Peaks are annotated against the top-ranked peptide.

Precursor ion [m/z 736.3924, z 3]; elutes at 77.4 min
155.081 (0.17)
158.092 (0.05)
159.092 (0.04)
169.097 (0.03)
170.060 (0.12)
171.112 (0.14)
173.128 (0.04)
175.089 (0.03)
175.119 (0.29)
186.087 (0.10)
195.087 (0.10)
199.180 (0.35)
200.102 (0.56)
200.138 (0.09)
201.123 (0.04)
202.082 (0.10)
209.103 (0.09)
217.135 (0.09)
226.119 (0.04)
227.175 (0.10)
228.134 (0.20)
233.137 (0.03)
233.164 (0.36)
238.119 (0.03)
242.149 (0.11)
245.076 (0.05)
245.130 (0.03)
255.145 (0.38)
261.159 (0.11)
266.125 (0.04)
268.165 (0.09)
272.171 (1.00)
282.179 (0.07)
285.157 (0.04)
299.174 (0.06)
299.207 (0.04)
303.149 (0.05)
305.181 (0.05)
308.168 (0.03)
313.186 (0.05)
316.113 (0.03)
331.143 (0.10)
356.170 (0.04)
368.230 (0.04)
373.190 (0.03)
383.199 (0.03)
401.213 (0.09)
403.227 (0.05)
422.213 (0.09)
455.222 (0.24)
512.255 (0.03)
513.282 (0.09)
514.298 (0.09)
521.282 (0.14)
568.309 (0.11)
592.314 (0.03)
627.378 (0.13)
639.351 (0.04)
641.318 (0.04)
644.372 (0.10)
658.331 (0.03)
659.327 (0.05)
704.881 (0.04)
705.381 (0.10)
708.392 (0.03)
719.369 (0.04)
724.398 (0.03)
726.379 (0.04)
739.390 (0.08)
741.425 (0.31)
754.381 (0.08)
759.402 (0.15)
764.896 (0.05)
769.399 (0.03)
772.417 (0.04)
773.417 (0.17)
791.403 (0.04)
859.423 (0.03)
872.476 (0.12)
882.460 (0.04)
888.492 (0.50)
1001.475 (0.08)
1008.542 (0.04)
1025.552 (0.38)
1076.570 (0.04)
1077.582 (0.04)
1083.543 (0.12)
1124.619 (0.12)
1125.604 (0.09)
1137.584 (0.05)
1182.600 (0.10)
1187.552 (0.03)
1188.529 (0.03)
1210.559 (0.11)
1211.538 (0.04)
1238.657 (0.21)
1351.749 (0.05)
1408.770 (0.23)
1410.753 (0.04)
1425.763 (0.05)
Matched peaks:
175.119,y1
272.171,y2
401.213,y3
514.298,y4
627.378,y5
741.425,y6
888.492,y7
1025.552,y8
513.282,y8^2
1124.619,y9
1238.657,y10
1351.749,y11
1408.770,y12
704.881,y12^2
773.417,y13^2
882.460,y15^2
200.102,b3
313.186,b4
1083.543,b11
1182.600,b12
158.092,y1-NH3
255.145,y2-NH3
383.199,y3-H2O
724.398,y6-NH3
764.896,y13-NH3^2
171.112,int. GL
195.087,int. HG
199.180,int. LI-CO
200.138,int. LN-CO
209.103,int. AH
217.135,int. LM-CO
227.175,int. LI
228.134,int. LN
245.130,int. LM
266.125,int. AHG
285.157,int. GLN
356.170,int. FAH
422.213,int. HGLN
Assignment: GAALMFAHGLNVHFNLIEPR (0.99)
Modified residues: none
Mass error: +3.8 ppm
Intensity explained: 60%
Bonds covered: 16 of 19
Protein: Ketol-acid reductoisomerase (NADP(+)) (ilvC, N0B7W5)
Position in protein: 101-120
Observed mass: 2206.155 Da

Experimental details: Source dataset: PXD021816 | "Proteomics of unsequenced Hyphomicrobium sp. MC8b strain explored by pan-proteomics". Species sampled: Hyphomicrobium sp. MC8b. Recorded for this sample: strain: MC8b; material: cells; medium: mineral minimal medium; time: exponential phase; genome: PRJEB40967. Peptides were generated by digestion with trypsin. Tandem mass spectra were obtained on Q Exactive HF.